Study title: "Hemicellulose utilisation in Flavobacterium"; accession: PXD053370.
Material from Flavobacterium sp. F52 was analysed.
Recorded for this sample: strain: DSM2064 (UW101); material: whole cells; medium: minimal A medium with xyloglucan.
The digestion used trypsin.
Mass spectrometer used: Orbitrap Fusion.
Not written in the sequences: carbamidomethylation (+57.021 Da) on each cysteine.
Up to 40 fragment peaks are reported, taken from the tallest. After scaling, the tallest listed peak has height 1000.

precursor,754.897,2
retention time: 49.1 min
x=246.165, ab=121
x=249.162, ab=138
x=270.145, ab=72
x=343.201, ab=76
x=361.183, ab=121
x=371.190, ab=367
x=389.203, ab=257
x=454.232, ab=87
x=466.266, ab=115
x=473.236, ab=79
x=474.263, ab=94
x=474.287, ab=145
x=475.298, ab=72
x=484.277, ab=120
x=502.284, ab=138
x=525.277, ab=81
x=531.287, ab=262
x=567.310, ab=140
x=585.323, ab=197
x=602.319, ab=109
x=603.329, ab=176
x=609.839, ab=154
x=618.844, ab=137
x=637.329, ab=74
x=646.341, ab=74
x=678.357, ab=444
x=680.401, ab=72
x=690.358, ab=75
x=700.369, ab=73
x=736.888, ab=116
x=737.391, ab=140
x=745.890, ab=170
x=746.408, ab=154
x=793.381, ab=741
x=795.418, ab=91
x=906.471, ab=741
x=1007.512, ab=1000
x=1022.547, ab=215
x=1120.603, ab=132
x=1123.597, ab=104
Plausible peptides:
1) LSSTLTLDFGIDAR (secure)
Theoretical neutral mass: 1507.7882 Da | Intensity explained: 68% | Bonds covered: 8 of 13 | Neutral mass: 1507.779 Da | Order not fixed by the main ion series: L1-T4, D12-R14
What each peak is:
mz,ion
1007.512,y9
793.381,y7
906.471,y8
678.357,y6
371.190,b4-H2O
531.287,y5
389.203,b4
585.323,b6-H2O
603.329,b6
745.890,prec-H2O^2
502.284,b5
1120.603,y10
361.183,y3
484.277,b5-H2O
602.319,y11-H2O^2
474.263,y4
646.341,y12-NH3^2
270.145,b3-H2O